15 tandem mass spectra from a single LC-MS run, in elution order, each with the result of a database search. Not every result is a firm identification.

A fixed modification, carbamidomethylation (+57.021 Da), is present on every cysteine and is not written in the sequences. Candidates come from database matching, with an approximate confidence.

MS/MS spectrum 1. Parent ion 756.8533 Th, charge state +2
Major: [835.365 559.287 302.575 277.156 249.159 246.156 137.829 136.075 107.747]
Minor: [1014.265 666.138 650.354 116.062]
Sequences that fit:
1. YIATTQM(+15.99)EPTDAR, 90%
Mods: oxidation on M7; Molecular formula: C63H101N17O24S
Peak annotations: 249.159 a2 | 246.156 y2 | 136.075 Y immonium | 559.287 y5 | 277.156 b2 | 835.365 y7

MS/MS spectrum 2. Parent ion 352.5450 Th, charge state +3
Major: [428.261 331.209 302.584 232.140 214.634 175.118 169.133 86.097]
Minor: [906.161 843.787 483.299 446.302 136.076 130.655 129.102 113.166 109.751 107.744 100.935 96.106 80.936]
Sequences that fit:
1. ISGIGTVPVGR, 90%
Mods: none; Molecular formula: C46H82N14O14
Peak annotations: 86.097 L/I immonium | 428.261 y4 | 214.634 y4^2 | 331.209 y3 | 232.140 y2 | 175.118 y1

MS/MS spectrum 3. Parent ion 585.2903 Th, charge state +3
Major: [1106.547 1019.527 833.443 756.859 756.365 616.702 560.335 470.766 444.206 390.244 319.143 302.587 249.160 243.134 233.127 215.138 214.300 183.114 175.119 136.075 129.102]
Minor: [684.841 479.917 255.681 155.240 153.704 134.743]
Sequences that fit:
1. LESGNFSWGSEGISRK, 90%
Mods: none; Molecular formula: C76H116N22O26
Peak annotations: 215.138 a2 | 833.443 y8 | 129.102 y1-H2O | 1106.547 y10 | 756.365 y14^2 | 1019.527 y9 | 390.244 y3 | 243.134 b2

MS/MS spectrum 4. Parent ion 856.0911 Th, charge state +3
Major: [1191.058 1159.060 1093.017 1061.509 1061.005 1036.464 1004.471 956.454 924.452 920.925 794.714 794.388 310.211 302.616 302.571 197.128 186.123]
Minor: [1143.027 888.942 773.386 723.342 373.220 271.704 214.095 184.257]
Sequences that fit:
1. GKPVICATQM(+15.99)LESMTYNPRPTR, 50%
2. GKPVICATQMLESM(+15.99)TYNPRPTR, 40%
Too few site-determining ions to place the modification firmly.
Peak annotations for the leading candidate: 1061.509 y18-CH4SO^2 isotope | 1093.017 y18^2 | 1004.471 y17-CH4SO^2 | 1036.464 y17^2 | 1061.005 y18-CH4SO^2 | 1191.058 y20^2 | 920.925 y15^2 | 924.452 y16-CH4SO^2 | 186.123 b2 | 956.454 y16^2 | 310.211 internal PVI | 373.220 y3

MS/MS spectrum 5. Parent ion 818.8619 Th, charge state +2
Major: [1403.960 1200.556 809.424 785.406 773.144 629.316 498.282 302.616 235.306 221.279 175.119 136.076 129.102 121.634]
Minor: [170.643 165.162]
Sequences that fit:
1. DSYADNWGVMVSHR, 90%
Mods: none; Molecular formula: C70H101N21O23S
Peak annotations: 785.406 y7 | 136.076 Y immonium | 175.119 y1 | 629.316 y5 | 1200.556 y10 | 498.282 y4

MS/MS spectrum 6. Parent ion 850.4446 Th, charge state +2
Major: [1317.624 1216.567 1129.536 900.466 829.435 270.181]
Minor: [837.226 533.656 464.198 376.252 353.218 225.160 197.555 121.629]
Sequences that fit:
1. IGVLTSGGDAPGMNGVVR, 90%
Mods: none; Molecular formula: C71H122N22O24S
Peak annotations: 1317.624 y14 | 1216.567 y13 | 829.435 y8 | 900.466 y9 | 1129.536 y12 | 270.181 b3

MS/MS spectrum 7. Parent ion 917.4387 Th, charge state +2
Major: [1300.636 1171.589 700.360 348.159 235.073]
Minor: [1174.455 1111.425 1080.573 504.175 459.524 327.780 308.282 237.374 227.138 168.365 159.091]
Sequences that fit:
1. SM(+15.99)LWEGSVLDPEEGIR, 90%
Mods: oxidation on M2; Molecular formula: C79H124N20O28S
Peak annotations: 700.360 y6 | 1171.589 y11 | 235.073 b2 | 1300.636 y12 | 348.159 b3 | 159.091 W immonium

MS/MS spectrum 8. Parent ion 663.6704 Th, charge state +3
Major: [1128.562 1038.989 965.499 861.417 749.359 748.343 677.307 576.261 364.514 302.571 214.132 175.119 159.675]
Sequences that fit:
1. NFDKLSFLYLATGDQEK, 90%
Mods: none; Molecular formula: C91H137N21O29
Peak annotations: 748.343 y7 | 677.307 y6 | 965.499 b8 | 576.261 y5 | 861.417 y8 | 1128.562 b9

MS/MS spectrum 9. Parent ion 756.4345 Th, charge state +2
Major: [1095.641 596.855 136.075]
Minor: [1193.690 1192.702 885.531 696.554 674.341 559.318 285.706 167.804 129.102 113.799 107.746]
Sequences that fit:
1. GVYPPINVLPSLSR, 90%
Mods: none; Molecular formula: C70H114N18O19
Peak annotations: 596.855 y11^2 | 136.075 Y immonium | 1095.641 y10 | 129.102 a2 | 1192.702 y11 | 559.318 y5

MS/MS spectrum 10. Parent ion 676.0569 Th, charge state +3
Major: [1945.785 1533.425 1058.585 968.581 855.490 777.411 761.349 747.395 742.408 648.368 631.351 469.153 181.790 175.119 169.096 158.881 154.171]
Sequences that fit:
1. KISAVQDIIPALEASTTLR, 90%
Mods: none; Molecular formula: C89H156N24O29
Peak annotations: 1058.585 y10 | 169.096 internal PA | 968.581 b9 | 777.411 y7 | 742.408 b7 | 648.368 y6 | 855.490 b8 | 175.119 y1

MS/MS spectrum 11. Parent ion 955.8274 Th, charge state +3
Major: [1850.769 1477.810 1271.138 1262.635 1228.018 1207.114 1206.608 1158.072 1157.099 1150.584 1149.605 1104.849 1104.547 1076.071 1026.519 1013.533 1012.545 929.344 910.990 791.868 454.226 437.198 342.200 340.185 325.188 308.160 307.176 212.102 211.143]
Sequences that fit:
1. NPLEVYVDDDTKLTLHGLQQYYIK, 90%
Mods: none; Molecular formula: C131H201N31O41
Peak annotations: 454.226 b4 | 325.188 b3 | 1207.114 y20^2 isotope | 1157.099 y19^2 | 1271.138 y21^2 | 308.160 b3-NH3 | 211.143 internal PL | 1149.605 y9 | 1262.635 y21-NH3^2 | 1206.608 y20^2 | 1012.545 y8 | 307.176 b3-H2O | 910.990 y15^2 | 437.198 b4-NH3 | 340.185 internal PLE | 212.102 b2 | 342.200 internal LEV

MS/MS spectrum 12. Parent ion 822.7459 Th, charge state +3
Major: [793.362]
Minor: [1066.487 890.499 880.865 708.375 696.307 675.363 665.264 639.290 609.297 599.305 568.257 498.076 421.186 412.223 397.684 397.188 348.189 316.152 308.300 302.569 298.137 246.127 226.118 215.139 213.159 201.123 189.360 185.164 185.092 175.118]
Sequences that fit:
1. VLDSLFPSVQGGTVCIPGAFGCGK, 90%
Mods: only the fixed ones; Molecular formula: C109H172N28O33S2
Peak annotations: 793.362 y8 | 397.188 y8^2 | 1066.487 y10 | 421.186 y4 | 696.307 y7 | 298.137 internal LDS-H2O | 185.092 internal PS | 568.257 y5 | 639.290 y6 | 201.123 internal SL | 185.164 a2 | 675.363 b6 | 213.159 b2 | 226.118 internal PGA | 348.189 internal SLF | 316.152 internal LDS

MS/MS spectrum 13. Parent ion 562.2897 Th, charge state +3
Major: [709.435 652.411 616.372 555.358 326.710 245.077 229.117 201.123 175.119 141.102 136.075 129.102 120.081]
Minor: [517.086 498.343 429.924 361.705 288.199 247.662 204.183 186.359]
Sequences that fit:
1. DLDEEFNLGPGILPR, 90%
Mods: none; Molecular formula: C75H117N19O25
Peak annotations: 652.411 y6 | 201.123 a2 | 555.358 y5 | 120.081 F immonium | 709.435 y7 | 175.119 y1 | 326.710 y6^2 | 245.077 internal DE | 229.117 b2 | 498.343 y4

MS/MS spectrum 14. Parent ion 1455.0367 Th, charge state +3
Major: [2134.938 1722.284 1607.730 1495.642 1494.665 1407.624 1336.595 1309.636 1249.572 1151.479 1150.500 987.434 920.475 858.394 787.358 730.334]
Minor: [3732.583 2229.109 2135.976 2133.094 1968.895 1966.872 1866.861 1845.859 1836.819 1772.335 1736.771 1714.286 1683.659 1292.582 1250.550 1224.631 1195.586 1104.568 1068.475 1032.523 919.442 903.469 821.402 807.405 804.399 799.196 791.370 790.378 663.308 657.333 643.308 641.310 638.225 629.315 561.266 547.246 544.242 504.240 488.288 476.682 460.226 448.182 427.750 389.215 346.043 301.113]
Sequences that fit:
1. LFINGEFVPSISGSKFDLYNPATEELSASVYEAGPEDVDR, 90%
Mods: none; Molecular formula: C196H292N46O67
Peak annotations: 1150.500 y10 | 1336.595 y12 | 787.358 y7 | 1494.665 y14 | 858.394 y8 | 1407.624 y13 | 1722.284 y32^2 | 987.434 y9 | 2134.938 y20 | 730.334 y6 | 1249.572 y11 | 920.475 b8 | 1607.730 y15 | 389.215 y3 | 1966.872 y18 | 448.182 internal NGEF | 1736.771 y16 | 804.399 b7-NH3 | 903.469 b8-NH3 | 504.240 y4 | 2229.109 b20 | 301.113 internal NGE | 657.333 b6-NH3 | 1104.568 b10 | 488.288 b4 | 641.310 internal PATEEL

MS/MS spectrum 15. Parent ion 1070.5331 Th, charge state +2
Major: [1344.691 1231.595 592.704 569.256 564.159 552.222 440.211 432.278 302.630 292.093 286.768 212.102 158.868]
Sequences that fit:
1. NPDLENLLFDEFFNTAIK, 90%
Mods: none; Molecular formula: C99H146N22O31
Peak annotations: 1231.595 y10 | 1344.691 y11 | 212.102 b2 | 432.278 y4 | 552.222 b5-NH3 | 569.256 b5 | 440.211 b4

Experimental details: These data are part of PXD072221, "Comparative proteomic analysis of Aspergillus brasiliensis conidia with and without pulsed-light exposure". The origin of the sample is Aspergillus brasiliensis CBS 101740. Conditions of this sample: strain: CBS 101740; material: conidia; treatment: untreated control; dose: 0 J/cm2. The sample was digested using trypsin. The mass spectrometer used for acquisition was Q Exactive HF.